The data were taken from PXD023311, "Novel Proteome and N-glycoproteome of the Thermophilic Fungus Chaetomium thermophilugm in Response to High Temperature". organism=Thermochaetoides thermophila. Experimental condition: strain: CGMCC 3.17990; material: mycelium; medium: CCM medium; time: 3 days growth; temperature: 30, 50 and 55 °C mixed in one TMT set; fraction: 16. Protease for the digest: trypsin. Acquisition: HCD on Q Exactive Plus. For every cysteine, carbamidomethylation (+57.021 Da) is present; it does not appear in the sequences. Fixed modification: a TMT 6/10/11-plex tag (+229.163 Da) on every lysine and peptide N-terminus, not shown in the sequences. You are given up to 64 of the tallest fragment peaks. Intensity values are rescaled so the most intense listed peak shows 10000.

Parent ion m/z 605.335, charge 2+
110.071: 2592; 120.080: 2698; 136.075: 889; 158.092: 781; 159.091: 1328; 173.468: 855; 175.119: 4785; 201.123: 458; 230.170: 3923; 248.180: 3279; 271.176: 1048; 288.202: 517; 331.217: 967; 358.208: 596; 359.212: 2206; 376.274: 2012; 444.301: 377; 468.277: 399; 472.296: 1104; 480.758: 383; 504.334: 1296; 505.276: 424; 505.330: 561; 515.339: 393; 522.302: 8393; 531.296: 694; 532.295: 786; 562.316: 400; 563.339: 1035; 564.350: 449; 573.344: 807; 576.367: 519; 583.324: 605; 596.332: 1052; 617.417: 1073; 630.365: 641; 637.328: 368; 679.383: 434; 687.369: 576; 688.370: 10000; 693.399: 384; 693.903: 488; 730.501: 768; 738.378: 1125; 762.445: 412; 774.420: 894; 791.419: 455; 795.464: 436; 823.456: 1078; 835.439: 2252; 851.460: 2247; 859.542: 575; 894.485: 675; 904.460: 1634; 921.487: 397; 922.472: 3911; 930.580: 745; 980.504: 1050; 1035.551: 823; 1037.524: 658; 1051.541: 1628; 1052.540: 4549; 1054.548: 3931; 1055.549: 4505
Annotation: y1+ at 175.119, y2+ at 288.202, y4+ at 522.302, y5+ at 637.328, y6+ at 738.378, y7+ at 851.460, b1+ at 359.212, b2+ at 472.296, b3+ at 573.344, b4+ at 688.370, b5+ at 835.439, b6+ at 922.472, b7+ at 1035.551, y1-NH3+ at 158.092, y2-NH3+ at 271.176, y3-NH3+ at 358.208, y4-NH3+ at 505.276, b6-H2O+ at 904.460, a1+ at 331.217, a2+ at 444.301, prec-H2O++ at 596.332, internal-SL at 201.123, imm(F) at 120.080, intact tag at 230.170
Potential peptides: {"EITDFSLR": "near certain"}
Elemental formula: C51[13C]4H89N12[15N]O17
Calculated mass: 1208.6604 Da
Matched intensity: 54%
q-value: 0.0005
Source protein: Putative ABC transporter protein (CTHT_0039540, G0S4B1)
Protein positions: 148-155